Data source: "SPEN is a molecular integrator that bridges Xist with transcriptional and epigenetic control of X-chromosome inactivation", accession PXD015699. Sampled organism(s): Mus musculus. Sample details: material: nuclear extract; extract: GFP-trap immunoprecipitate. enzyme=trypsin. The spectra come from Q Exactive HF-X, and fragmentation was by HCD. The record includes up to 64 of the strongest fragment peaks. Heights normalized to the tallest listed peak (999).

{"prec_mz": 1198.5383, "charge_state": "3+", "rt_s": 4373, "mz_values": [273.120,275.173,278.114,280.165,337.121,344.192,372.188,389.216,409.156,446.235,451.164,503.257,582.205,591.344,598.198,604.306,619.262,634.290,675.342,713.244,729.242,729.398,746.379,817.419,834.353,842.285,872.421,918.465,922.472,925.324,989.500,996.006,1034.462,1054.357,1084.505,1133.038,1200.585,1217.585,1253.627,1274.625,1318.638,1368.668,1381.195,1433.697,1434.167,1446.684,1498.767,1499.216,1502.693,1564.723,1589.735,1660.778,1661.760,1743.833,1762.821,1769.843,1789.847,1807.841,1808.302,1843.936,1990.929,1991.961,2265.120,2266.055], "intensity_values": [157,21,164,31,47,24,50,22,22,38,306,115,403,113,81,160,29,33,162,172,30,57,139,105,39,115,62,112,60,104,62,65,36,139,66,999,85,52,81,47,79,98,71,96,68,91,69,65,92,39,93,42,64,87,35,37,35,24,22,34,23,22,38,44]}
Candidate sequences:
1) [Acetyl]-MYNMM[Oxidation]ETELKPPGPQQASGGGGGGGNATAAATGGNQK | 65%
2) [Acetyl]-MYNM[Oxidation]METELKPPGPQQASGGGGGGGNATAAATGGNQK | 35%
Organism: Mus musculus
Precursor neutral mass: 3592.593 Da
Explained peaks (top candidate):
273.120	int(ASGG)
275.173	y(2)
278.114	int(YN)
337.121	b(2)
372.188	y(3)-NH3
389.216	y(3)
409.156	int(YNM)
446.235	y(4)
451.164	b(3)
503.257	y(5)
582.205	b(4)
604.306	y(6)
675.342	y(7)
729.242	b(5)
746.379	y(8)
817.419	y(9)
918.465	y(10)
989.500	y(11)
1084.505	y(26) 2+
1133.038	y(27) 2+
1217.585	y(14)
1253.627	y(29) 2+
1368.668	y(31) 2+
1502.693	y(19)
1589.735	y(20)
1660.778	y(21)